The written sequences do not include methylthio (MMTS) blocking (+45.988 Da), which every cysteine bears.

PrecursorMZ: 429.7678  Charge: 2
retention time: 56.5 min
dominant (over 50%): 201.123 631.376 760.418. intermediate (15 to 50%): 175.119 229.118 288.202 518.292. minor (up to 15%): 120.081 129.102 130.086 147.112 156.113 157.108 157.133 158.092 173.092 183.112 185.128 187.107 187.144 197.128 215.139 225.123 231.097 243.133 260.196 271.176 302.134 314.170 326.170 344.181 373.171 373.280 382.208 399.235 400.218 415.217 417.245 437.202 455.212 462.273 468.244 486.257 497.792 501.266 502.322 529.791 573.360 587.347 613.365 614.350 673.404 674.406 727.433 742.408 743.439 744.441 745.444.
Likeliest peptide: IATAELLK [0.90]
Molecular formula: C39H71N9O12 | Bonds covered: 7 of 7 | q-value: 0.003 | Source protein: Large ribosomal subunit protein bL9c (AXG93_620s1260, A0A176VQT9) | Residues: 96-103 | Precursor neutral mass: 857.521 Da
Fragment assignments:
- y1, 147.112
- y2, 260.196
- y3, 373.280
- y4, 502.322
- y5, 573.360
- y6, 674.406
- y7, 745.444
- b2, 185.128
- b5, 486.257
- y1-H2O, 129.102
- y1-NH3, 130.086
- y7-H2O, 727.433
- b5-H2O, 468.244
- a2, 157.133

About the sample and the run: Sample source (organism): Marchantia polymorpha. The digesting enzyme was trypsin. Fragment spectra were generated by HCD and measured on Orbitrap Exploris 480.